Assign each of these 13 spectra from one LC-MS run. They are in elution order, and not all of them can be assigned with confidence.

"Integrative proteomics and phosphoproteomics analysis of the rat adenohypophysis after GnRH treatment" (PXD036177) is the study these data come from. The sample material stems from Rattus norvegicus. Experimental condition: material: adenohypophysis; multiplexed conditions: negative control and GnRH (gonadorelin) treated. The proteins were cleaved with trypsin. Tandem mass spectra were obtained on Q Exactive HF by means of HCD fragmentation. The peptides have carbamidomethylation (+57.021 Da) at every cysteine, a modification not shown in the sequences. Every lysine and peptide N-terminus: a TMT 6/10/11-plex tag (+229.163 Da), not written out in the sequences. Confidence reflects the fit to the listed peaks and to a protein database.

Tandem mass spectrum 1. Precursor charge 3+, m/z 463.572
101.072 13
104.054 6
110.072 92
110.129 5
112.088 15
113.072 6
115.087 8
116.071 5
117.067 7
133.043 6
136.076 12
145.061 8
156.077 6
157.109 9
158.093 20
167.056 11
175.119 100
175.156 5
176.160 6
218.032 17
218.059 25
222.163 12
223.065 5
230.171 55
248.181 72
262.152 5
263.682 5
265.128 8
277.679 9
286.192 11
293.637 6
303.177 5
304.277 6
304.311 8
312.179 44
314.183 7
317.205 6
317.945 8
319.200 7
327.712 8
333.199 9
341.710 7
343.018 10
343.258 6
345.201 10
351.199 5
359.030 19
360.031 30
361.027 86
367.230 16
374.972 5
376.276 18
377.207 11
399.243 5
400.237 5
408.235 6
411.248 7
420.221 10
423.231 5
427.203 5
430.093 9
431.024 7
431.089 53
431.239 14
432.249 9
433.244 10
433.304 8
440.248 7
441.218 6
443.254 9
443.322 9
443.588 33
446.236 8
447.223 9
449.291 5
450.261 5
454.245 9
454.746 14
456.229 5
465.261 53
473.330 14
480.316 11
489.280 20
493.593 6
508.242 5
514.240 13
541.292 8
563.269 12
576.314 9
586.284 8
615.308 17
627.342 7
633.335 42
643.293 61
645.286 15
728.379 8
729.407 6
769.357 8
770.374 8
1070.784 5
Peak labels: none
Best candidate: unknown

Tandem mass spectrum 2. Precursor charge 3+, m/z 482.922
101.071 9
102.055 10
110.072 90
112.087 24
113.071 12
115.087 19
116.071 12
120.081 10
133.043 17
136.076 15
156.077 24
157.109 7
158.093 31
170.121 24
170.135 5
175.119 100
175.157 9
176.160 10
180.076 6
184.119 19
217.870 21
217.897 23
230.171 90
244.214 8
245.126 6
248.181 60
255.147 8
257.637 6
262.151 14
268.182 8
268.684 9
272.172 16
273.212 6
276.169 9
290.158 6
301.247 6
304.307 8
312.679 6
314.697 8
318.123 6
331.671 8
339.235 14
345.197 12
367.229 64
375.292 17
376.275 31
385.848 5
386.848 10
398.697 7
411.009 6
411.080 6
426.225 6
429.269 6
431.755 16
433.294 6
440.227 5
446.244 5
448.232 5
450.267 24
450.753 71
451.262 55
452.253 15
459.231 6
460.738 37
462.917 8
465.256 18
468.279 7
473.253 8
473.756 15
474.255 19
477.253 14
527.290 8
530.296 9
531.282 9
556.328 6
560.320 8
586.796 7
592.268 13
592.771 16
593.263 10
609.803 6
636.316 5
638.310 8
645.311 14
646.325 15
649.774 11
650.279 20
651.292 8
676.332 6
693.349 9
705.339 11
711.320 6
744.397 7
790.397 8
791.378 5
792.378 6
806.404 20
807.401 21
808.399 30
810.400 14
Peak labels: 175.119 is y1, 230.171 is tag ion, 110.072 is immonium H, 367.229 is b1, 158.093 is y1-NH3, 112.087 is immonium R-NH3, 184.119 is b1 2+, 133.043 is immonium C(cam), 272.172 is y2, 136.076 is immonium Y, 477.253 is p-NH3 3+, 339.235 is a1, 102.055 is immonium E, 530.296 is b2, 255.147 is y2-NH3, 314.697 is y5 2+, 157.109 is y1-H2O, 459.231 is y7 2+
Best candidate: HYCESLRPR (prob. 0.35)

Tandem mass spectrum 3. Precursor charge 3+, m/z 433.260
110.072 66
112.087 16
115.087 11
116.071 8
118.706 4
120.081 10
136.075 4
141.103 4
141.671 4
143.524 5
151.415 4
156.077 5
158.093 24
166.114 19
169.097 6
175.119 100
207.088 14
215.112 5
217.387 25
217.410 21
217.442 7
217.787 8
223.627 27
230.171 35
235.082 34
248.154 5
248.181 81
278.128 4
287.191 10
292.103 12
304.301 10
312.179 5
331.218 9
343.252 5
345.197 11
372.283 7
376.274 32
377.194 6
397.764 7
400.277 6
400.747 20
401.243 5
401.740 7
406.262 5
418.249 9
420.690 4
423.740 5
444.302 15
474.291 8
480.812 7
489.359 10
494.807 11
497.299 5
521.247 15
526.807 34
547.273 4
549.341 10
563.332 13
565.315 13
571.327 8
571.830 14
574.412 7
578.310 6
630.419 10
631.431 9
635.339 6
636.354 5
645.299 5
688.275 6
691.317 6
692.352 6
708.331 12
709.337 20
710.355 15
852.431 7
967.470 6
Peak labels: none
Best candidate: not identified

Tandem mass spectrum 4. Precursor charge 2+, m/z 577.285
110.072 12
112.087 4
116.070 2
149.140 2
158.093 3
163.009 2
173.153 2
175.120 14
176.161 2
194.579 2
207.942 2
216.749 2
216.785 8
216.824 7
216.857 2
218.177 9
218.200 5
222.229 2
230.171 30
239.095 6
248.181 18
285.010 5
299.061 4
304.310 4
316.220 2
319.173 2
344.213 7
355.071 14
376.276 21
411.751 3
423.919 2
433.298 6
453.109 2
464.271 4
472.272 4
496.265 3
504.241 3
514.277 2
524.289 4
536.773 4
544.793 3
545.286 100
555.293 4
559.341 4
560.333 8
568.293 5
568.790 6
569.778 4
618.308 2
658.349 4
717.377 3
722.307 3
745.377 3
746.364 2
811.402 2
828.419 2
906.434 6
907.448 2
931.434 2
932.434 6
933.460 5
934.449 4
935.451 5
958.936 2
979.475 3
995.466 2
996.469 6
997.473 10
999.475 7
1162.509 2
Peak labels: none
Best candidate: unassigned

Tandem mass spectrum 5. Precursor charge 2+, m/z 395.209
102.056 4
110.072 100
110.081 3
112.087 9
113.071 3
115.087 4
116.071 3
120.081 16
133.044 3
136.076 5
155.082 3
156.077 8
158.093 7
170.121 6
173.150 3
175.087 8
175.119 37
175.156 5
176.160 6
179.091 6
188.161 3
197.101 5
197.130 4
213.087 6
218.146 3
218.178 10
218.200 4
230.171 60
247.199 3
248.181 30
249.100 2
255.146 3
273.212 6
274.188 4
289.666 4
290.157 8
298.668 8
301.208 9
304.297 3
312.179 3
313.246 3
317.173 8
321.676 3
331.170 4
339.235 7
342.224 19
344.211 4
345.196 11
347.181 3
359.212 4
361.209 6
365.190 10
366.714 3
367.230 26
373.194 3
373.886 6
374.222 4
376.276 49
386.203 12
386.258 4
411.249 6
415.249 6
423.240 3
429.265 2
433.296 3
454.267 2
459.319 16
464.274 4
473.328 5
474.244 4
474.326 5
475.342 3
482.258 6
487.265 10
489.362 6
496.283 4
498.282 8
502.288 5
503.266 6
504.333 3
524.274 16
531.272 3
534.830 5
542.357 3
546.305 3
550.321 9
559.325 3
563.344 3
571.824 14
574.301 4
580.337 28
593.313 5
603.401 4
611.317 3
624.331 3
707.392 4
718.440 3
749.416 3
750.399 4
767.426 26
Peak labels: none
Best candidate: unidentified

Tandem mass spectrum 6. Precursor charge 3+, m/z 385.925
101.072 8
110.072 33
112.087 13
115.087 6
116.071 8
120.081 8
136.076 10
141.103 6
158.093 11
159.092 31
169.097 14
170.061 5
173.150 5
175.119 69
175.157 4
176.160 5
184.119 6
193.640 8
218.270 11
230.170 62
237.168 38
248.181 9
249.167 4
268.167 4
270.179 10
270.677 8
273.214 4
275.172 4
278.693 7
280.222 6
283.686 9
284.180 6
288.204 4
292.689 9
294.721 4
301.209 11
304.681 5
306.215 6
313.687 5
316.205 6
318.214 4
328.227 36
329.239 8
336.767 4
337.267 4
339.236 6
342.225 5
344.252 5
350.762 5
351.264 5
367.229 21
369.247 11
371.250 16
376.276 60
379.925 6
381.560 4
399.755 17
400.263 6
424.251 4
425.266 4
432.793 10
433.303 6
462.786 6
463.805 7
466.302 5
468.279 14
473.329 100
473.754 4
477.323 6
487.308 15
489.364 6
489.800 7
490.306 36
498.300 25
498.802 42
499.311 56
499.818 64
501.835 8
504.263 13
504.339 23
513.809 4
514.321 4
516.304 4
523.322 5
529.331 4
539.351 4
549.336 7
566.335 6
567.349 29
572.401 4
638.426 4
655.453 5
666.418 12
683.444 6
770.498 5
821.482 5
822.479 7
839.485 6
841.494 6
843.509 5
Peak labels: none
Best candidate: unidentified

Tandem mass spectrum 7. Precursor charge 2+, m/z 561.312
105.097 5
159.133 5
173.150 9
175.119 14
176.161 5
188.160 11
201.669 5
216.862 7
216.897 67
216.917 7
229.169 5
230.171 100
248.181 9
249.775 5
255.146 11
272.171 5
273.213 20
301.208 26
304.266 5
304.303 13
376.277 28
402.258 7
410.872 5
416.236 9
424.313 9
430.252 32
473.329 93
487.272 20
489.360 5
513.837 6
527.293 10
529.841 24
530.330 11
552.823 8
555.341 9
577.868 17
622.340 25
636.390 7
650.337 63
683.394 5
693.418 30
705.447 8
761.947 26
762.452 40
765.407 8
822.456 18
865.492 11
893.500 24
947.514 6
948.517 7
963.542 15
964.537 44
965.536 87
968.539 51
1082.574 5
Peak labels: none
Best candidate: not identified

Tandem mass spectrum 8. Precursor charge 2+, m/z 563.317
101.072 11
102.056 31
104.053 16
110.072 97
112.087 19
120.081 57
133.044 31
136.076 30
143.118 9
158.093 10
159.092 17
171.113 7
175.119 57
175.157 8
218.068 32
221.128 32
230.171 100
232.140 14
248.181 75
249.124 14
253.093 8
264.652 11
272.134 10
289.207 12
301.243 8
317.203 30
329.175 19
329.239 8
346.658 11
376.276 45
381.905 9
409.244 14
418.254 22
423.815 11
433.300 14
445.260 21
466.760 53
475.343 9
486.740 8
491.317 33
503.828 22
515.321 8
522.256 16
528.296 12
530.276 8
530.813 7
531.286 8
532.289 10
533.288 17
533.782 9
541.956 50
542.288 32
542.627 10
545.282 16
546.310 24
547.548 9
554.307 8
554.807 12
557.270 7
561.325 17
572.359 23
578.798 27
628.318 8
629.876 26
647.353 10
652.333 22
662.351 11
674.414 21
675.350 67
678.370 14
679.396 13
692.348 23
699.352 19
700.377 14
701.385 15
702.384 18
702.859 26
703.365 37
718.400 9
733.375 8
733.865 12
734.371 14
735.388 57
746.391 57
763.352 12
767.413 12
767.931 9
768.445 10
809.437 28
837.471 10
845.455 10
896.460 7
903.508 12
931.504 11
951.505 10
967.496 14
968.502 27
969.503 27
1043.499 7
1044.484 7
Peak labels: 230.171 is tag ion, 120.081 is immonium F, 175.119 is y1, 317.203 is b1, 136.076 is immonium Y, 809.437 is y6, 674.414 is b4, 112.087 is immonium R-NH3, 561.325 is b3, 289.207 is a1, 554.807 is p-NH3 2+, 951.505 is b6, 158.093 is y1-NH3, 272.134 is y2-NH3, 837.471 is b5, 554.307 is p-H2O 2+
Best candidate: SPFLYNR (prob. 0.55)

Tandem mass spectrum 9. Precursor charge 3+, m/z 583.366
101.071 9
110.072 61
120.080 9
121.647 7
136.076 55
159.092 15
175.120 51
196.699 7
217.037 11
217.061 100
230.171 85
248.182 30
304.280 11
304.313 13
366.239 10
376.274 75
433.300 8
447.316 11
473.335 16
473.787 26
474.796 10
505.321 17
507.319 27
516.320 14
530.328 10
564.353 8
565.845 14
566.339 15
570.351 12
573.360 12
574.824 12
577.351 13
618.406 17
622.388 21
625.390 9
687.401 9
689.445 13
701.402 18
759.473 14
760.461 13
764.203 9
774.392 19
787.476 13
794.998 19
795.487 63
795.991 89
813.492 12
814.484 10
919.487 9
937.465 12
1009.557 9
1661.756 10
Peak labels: 230.171 is tag ion, 376.274 is y1, 473.787 is b4 2+, 622.388 is b7 2+, 505.321 is y2, 618.406 is y3, 565.845 is b6 2+, 689.445 is y4, 530.328 is b5 2+
Best candidate: TKEELALEK (prob. 0.80)

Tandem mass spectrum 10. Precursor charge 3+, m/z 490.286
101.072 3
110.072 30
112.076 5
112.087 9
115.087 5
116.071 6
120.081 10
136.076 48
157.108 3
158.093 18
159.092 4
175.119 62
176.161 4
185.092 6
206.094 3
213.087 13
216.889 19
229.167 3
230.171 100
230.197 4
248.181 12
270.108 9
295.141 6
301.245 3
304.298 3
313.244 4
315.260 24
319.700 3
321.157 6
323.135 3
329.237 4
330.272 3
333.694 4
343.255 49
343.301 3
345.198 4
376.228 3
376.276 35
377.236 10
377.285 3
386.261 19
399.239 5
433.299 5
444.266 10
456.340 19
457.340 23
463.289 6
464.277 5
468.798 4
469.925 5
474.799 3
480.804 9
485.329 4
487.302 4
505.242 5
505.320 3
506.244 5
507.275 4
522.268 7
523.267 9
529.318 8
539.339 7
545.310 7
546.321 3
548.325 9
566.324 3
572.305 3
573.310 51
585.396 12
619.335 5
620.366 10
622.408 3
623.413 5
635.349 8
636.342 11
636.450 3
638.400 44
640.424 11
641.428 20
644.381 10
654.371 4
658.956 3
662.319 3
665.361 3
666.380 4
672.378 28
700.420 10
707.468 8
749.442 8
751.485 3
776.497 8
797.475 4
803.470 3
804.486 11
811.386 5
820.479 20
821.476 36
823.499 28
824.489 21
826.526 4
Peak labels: none
Best candidate: no reliable match

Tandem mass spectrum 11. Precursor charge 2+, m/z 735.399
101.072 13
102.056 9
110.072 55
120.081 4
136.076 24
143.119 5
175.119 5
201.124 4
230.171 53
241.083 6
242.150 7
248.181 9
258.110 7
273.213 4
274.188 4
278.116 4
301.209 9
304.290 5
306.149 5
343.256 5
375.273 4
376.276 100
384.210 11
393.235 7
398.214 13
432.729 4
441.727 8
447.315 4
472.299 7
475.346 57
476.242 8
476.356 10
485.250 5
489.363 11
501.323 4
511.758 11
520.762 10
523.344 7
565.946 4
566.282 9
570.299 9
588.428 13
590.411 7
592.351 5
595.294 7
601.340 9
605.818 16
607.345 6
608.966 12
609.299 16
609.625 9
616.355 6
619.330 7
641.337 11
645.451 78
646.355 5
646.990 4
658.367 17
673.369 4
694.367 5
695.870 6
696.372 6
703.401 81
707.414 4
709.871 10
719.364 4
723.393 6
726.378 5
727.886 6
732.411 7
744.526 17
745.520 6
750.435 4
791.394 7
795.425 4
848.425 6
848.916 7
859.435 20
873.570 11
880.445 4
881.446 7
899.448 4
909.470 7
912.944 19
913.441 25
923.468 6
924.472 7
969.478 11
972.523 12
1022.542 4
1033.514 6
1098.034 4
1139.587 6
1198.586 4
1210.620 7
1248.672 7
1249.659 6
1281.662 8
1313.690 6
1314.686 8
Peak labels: 376.276 is y1, 703.401 is p-CH4SO 2+, 230.171 is tag ion, 102.056 is immonium E, 301.209 is b1, 909.470 is y5, 723.393 is y4, 592.351 is y3, 273.213 is a1
Best candidate: AM[Oxidation]LWMSEK (prob. 0.90)

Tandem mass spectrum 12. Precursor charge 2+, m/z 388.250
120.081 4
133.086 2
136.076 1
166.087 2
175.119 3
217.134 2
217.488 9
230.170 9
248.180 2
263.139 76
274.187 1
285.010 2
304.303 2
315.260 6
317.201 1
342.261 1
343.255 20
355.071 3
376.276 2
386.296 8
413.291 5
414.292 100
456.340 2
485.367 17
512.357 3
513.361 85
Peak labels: none
Best candidate: unidentified

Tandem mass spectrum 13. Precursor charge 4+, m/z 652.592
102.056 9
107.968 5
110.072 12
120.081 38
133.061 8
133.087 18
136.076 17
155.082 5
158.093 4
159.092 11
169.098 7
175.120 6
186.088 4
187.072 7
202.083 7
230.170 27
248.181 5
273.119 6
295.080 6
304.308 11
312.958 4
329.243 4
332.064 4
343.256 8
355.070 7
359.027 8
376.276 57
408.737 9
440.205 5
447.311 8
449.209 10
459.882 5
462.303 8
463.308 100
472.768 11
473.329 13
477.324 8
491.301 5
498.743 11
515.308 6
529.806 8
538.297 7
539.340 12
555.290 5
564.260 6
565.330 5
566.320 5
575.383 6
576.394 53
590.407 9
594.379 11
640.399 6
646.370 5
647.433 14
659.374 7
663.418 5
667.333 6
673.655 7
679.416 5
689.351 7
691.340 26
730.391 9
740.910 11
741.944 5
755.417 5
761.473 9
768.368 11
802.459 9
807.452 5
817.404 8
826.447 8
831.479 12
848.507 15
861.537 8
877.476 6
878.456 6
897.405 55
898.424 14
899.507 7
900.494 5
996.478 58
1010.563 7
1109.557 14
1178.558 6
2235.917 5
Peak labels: none
Best candidate: unassigned